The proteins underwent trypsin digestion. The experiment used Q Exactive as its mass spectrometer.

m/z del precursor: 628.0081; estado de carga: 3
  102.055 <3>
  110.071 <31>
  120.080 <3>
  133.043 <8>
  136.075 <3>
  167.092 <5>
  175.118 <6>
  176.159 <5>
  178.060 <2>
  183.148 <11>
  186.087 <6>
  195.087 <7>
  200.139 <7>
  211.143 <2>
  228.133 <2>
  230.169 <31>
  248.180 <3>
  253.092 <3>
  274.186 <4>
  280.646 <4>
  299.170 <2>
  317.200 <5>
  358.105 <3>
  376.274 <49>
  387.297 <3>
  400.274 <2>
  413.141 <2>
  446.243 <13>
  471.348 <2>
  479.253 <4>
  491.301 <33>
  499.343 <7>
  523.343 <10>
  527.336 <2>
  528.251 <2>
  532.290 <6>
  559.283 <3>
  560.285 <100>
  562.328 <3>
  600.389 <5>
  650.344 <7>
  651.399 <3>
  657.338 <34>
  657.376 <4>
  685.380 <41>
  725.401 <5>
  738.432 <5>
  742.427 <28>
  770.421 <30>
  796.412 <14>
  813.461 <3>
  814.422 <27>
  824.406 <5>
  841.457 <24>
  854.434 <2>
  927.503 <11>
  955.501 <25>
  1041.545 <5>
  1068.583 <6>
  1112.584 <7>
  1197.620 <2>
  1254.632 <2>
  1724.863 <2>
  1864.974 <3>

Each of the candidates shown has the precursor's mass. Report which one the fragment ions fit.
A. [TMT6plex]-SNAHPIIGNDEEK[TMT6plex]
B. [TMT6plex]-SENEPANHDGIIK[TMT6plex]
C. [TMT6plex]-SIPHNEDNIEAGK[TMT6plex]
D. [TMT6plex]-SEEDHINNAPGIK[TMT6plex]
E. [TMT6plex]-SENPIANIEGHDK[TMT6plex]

The answer is [TMT6plex]-SENPIANIEGHDK[TMT6plex], option E.

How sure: almost certain
Peaks accounted for: [(102.055, "E immonium"), (110.071, "H immonium"), (167.092, "int. GH-CO"), (183.148, "int. PI-CO"), (186.087, "int. AN"), (195.087, "int. GH"), (200.139, "int. NI-CO"), (211.143, "int. PI"), (228.133, "int. NI"), (230.169, "tag ion"), (253.092, "int. HD"), (299.170, "int. IAN"), (317.200, "b(1)"), (376.274, "y(1)"), (446.243, "b(2)"), (491.301, "y(2)"), (532.290, "a(3)"), (560.285, "b(3)"), (657.338, "b(4)"), (685.380, "y(4)"), (742.427, "a(5)"), (770.421, "b(5)"), (796.412, "y(5)-H2O"), (813.461, "a(6)"), (814.422, "y(5)"), (841.457, "b(6)"), (927.503, "y(6)"), (955.501, "b(7)"), (1041.545, "y(7)"), (1068.583, "b(8)"), (1112.584, "y(8)"), (1197.620, "b(9)")]